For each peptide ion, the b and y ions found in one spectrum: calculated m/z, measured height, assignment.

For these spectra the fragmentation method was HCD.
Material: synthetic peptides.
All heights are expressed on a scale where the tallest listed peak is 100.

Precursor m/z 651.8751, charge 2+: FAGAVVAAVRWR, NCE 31
Peak: 175.119 / 100 y1
Peak: 219.113 / 24 b2
Peak: 276.134 / 52 b3
Peak: 347.171 / 52 b4
Peak: 361.198 / 24 y2
Peak: 429.259 / 17 y7²⁺
Peak: 446.240 / 38 b5
Peak: 478.793 / 10 y8²⁺
Peak: 517.299 / 14 y3
Peak: 542.822 / 34 y10²⁺
Peak: 545.308 / 14 b6
Peak: 578.341 / 10 y11²⁺
Peak: 616.368 / 17 y4
Peak: 687.405 / 21 y5
Peak: 758.442 / 31 y6
Peak: 857.510 / 41 y7
Peak: 942.552 / 14 b10
Peak: 956.579 / 17 y8
Peak: 1084.637 / 10 y10
Peak: 1128.631 / 10 b11

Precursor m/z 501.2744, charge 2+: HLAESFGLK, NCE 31
Peak: 147.113 / 28 y1
Peak: 251.150 / 67 b2
Peak: 260.197 / 9 y2
Peak: 317.218 / 13 y3
Peak: 322.187 / 5 b3
Peak: 451.230 / 4 b4
Peak: 464.287 / 7 y4
Peak: 538.262 / 6 b5
Peak: 551.319 / 14 y5
Peak: 680.361 / 9 y6
Peak: 742.352 / 29 b7
Peak: 751.398 / 100 y7
Peak: 855.436 / 9 b8
Peak: 864.483 / 56 y8

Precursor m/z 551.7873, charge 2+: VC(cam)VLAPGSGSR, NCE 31
Peak: 175.119 / 2 y1
Peak: 260.106 / 68 b2
Peak: 280.643 / 2 y6²⁺
Peak: 359.175 / 33 b3
Peak: 463.226 / 3 y5
Peak: 472.259 / 6 b4
Peak: 502.253 / 2 y10²⁺
Peak: 560.279 / 100 y6
Peak: 631.316 / 52 y7
Peak: 744.400 / 69 y8
Peak: 843.468 / 62 y9
Peak: 1003.499 / 3 y10

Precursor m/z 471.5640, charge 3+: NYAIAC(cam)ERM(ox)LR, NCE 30
Peak: 175.119 / 7 y1
Peak: 278.114 / 12 b2
Peak: 288.203 / 2 y2
Peak: 296.173 / 2 y4²⁺
Peak: 349.151 / 7 b3
Peak: 435.238 / 1 y3
Peak: 440.710 / 5 y6²⁺
Peak: 476.229 / 41 y7²⁺
Peak: 532.771 / 63 y8²⁺
Peak: 533.272 / 31 b5
Peak: 568.289 / 100 y9²⁺
Peak: 649.821 / 10 y10²⁺

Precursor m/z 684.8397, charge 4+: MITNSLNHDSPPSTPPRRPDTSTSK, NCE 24
Peak: 245.132 / 15 b2
Peak: 541.953 / 3 y15³⁺
Peak: 693.007 / 2 y19³⁺
Peak: 759.712 / 5 y21³⁺
Peak: 763.900 / 3 y14²⁺
Peak: 797.726 / 10 y22³⁺
Peak: 812.426 / 3 y15²⁺
Peak: 831.409 / 100 y23³⁺
Peak: 855.942 / 3 y16²⁺
Peak: 869.104 / 18 y24³⁺
Peak: 913.456 / 2 y17²⁺

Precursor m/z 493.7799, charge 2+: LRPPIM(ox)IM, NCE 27
Peak: 150.058 / 31 y1
Peak: 263.142 / 36 y2
Peak: 270.192 / 33 b2
Peak: 289.195 / 4 b5²⁺
Peak: 362.712 / 100 b6²⁺
Peak: 410.178 / 6 y3
Peak: 419.254 / 21 b7²⁺
Peak: 437.238 / 3 y7²⁺
Peak: 577.382 / 38 b5
Peak: 717.367 / 55 y6
Peak: 724.417 / 100 b6
Peak: 837.502 / 29 b7

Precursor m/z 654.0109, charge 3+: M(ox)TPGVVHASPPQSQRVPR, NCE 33
Peak: 175.119 / 9 y1
Peak: 186.124 / 4 y3²⁺
Peak: 249.090 / 17 b2
Peak: 272.172 / 5 y2
Peak: 371.240 / 3 y3
Peak: 403.165 / 2 b4
Peak: 484.275 / 2 y8²⁺
Peak: 502.233 / 2 b5
Peak: 532.802 / 22 y9²⁺
Peak: 576.318 / 34 y10²⁺
Peak: 611.836 / 59 y11²⁺
Peak: 680.366 / 87 y12²⁺
Peak: 729.900 / 42 y13²⁺
Peak: 779.434 / 7 y14²⁺
Peak: 807.945 / 21 y15²⁺
Peak: 856.471 / 100 y16²⁺
Peak: 906.995 / 4 y17²⁺
Peak: 967.543 / 2 y8
Peak: 1064.596 / 7 y9
Peak: 1090.535 / 1 b11
Peak: 1151.628 / 3 y10
Peak: 1222.665 / 3 y11

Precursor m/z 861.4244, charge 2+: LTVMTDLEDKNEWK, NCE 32
Peak: 147.113 / 48 y1
Peak: 215.139 / 100 b2
Peak: 314.207 / 46 b3
Peak: 333.192 / 87 y2
Peak: 445.248 / 11 b4
Peak: 462.235 / 11 y3
Peak: 531.267 / 13 y8²⁺
Peak: 546.296 / 4 b5
Peak: 576.278 / 41 y4
Peak: 588.780 / 9 y9²⁺
Peak: 639.304 / 33 y10²⁺
Peak: 661.323 / 11 b6
Peak: 704.373 / 61 y5
Peak: 704.824 / 50 y11²⁺
Peak: 754.359 / 35 y12²⁺
Peak: 804.882 / 20 y13²⁺
Peak: 819.400 / 50 y6
Peak: 948.442 / 57 y7
Peak: 1061.526 / 54 y8
Peak: 1176.553 / 76 y9
Peak: 1260.614 / 20 b11
Peak: 1277.601 / 100 y10
Peak: 1389.657 / 17 b12
Peak: 1408.641 / 67 y11
Peak: 1507.710 / 20 y12